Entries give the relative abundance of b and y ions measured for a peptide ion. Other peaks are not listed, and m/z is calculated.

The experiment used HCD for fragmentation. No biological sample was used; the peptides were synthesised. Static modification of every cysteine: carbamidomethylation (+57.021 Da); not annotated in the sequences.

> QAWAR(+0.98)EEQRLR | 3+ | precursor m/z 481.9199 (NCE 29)
    175.119[0.09] "y1"
    200.103[0.11] "b2"
    286.685[0.27] "y4++"
    288.203[0.02] "y2"
    351.206[0.15] "y5++"
    386.182[0.01] "b3"
    415.728[0.44] "y6++"
    494.270[0.40] "y7++"
    529.789[0.95] "y8++"
    572.363[0.02] "y4"
    614.305[0.54] "b5"
    622.828[1.00] "y9++"
    658.347[0.24] "y10++"
    701.405[0.01] "y5"

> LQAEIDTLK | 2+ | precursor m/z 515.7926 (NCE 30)
    147.113[0.07] "y1"
    242.150[0.38] "b2"
    313.187[0.15] "b3"
    459.251[0.04] "y8++"
    718.398[0.19] "y6"
    789.435[1.00] "y7"
    917.494[0.09] "y8"

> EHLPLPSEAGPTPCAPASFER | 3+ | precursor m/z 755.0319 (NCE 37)
    175.119[0.22] "y1"
    267.109[0.61] "b2"
    304.162[0.04] "y2"
    353.680[0.05] "y6++"
    380.193[0.63] "b3"
    451.230[0.05] "y3"
    477.246[0.05] "b4"
    517.740[0.21] "y9++"
    538.262[0.10] "y4"
    590.330[0.23] "b5"
    609.299[0.08] "y5"
    706.352[0.84] "y6"
    777.389[0.37] "y7"
    903.457[0.07] "b8"
    937.420[0.35] "y8"
    974.494[0.05] "b9"
    1031.516[0.12] "b10"
    1034.472[1.00] "y9"
    1135.520[0.08] "y10"
    1232.573[0.09] "y11"
    1289.594[0.09] "y12"

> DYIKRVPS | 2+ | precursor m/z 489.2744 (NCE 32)
    203.103[0.37] "y2"
    279.098[0.32] "b2"
    293.687[0.03] "y5++"
    302.171[0.03] "y3"
    338.692[0.05] "b5++"
    350.229[0.33] "y6++"
    392.182[0.02] "b3"
    431.761[0.35] "y7++"
    436.753[0.07] "b7++"
    458.272[0.26] "y4"
    586.367[1.00] "y5"
    676.378[0.12] "b5"
    699.451[0.71] "y6"
    775.446[0.11] "b6"

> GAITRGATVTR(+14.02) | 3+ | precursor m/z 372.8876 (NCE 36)
    129.066[0.18] "b2"
    189.135[0.48] "y1"
    290.182[0.20] "y2"
    387.733[0.11] "y7++"
    389.251[0.13] "y3"
    438.257[1.00] "y8++"
    490.298[0.15] "y4"
    494.799[0.71] "y9++"
    499.299[0.05] "b5"
    556.320[0.04] "b6"
    561.336[0.07] "y5"
    618.357[0.43] "y6"

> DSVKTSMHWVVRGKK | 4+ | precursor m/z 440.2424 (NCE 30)
    147.113[0.73] "y1"
    203.066[0.36] "b2"
    337.207[0.27] "y8+++"
    343.737[0.18] "y6++"
    436.777[1.00] "y7++"
    443.580[0.27] "y11+++"
    443.708[0.18] "b8++"
    486.278[0.82] "y12+++"
    505.306[0.64] "y8++"
    519.301[0.55] "y13+++"
    537.952[0.27] "b14+++"
    548.312[0.27] "y14+++"
    587.399[0.18] "y5"
    614.343[0.27] "y10++"
    618.309[0.09] "b6"
    664.866[0.82] "y11++"
    686.467[0.18] "y6"
    728.914[0.18] "y12++"
    749.350[0.18] "b7"
    872.547[0.18] "y7"

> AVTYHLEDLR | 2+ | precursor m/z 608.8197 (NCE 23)
    171.113[0.08] "b2"
    175.119[0.02] "y1"
    272.160[0.09] "b3"
    288.203[1.00] "y2"
    391.711[0.11] "y6++"
    403.230[0.02] "y3"
    473.243[0.12] "y7++"
    523.767[0.53] "y8++"
    532.273[0.08] "y4"
    572.283[0.10] "b5"
    573.301[0.06] "y9++"
    645.357[0.18] "y5"
    685.367[0.09] "b6"
    782.416[0.22] "y6"
    814.409[0.04] "b7"
    929.436[0.78] "b8"
    945.479[0.10] "y7"
    1042.520[0.01] "b9"
    1046.526[0.19] "y8"